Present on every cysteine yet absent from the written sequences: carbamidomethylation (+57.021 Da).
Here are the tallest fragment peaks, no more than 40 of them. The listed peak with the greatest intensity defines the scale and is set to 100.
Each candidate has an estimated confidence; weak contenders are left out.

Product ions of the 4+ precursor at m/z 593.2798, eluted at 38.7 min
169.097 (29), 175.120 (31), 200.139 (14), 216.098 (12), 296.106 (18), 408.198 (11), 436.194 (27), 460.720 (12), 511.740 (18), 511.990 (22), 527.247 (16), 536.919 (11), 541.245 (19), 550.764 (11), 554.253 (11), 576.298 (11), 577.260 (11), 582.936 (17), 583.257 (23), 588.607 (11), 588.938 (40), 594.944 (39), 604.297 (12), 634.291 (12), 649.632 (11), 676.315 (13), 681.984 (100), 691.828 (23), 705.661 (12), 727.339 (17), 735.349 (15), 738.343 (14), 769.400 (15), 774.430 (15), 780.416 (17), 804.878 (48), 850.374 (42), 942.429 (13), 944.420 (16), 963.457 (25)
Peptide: ASPAPGSGHPEGPGAHLDMNSLDR [90%]
Mods: none | Formula: C98H152N32O35S | Theoretical neutral mass: 2369.0819 Da | Intensity explained: 46% | Protein match: Mitochondrial import receptor subunit TOM70 (TOMM70, O94826) | Observed mass: 2369.090 Da | Residues whose order the peaks leave open: A1-P3, G6-H9, P10-E11, G12-A15, M19-D23
Fragment matches:
- 175.120: y1 +R
- 735.349: y6
- 850.374: y7 +D
- 963.457: y8 +L
- 550.764: y9 2+ +H
- 691.828: y13 2+
- 804.878: y15 2+ +PE
- 536.919: y15 3+
- 649.632: y19 3+
- 681.984: y20 3+ +P
- 705.661: y21 3+ +A
- 169.097: int PA
- 436.194: int PGSGH

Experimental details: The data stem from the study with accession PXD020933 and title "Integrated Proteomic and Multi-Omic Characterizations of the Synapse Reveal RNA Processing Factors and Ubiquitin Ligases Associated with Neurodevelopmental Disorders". The study's record names Homo sapiens and Mus musculus. The study maps the composition of the excitatory synapse by proteomics of postsynaptic density (PSD) preparations from human iPSC-derived induced neurons and third-trimester fetal human cortex. It also maps the interactors of the neurodevelopmental disorder proteins CUL3 and DDX3X by immunoprecipitation from adult mouse cortex, with IgG as control. Sample details: strain: hiPSC-derived induced neurons; material: induced neurons; time: 3 weeks; extract: postsynaptic density fraction. Digestion protease: trypsin. Fragment spectra were generated by HCD and measured on Q Exactive.